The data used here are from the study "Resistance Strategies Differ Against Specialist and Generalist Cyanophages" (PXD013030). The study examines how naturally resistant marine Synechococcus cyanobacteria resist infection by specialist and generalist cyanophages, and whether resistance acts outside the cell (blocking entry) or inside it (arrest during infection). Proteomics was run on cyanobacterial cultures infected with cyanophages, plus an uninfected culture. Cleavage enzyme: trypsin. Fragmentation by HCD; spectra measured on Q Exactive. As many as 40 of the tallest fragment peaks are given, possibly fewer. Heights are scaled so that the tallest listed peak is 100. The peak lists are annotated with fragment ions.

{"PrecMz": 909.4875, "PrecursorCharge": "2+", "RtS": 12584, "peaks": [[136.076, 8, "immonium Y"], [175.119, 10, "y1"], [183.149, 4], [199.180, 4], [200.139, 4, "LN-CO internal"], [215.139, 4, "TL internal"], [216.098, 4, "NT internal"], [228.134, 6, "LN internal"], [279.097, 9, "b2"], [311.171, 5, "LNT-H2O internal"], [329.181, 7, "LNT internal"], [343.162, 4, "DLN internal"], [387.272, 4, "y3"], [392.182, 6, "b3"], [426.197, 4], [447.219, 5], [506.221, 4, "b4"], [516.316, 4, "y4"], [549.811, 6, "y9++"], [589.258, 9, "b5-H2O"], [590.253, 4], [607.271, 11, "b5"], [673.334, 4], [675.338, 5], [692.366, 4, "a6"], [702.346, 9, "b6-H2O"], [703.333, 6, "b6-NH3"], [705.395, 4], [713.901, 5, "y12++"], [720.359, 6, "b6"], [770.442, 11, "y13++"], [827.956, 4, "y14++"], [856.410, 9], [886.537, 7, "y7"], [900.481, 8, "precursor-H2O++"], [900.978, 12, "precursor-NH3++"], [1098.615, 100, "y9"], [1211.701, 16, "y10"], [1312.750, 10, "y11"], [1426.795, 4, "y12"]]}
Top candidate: YDLNTLPDELKELVR, probability 0.99
Calculated mass: 1816.9571 Da | Intensity explained: 88% | Bonds covered: 10 of 14 | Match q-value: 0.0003 | Residues the ladder does not order: P7-D8, E9-K11, L13-V14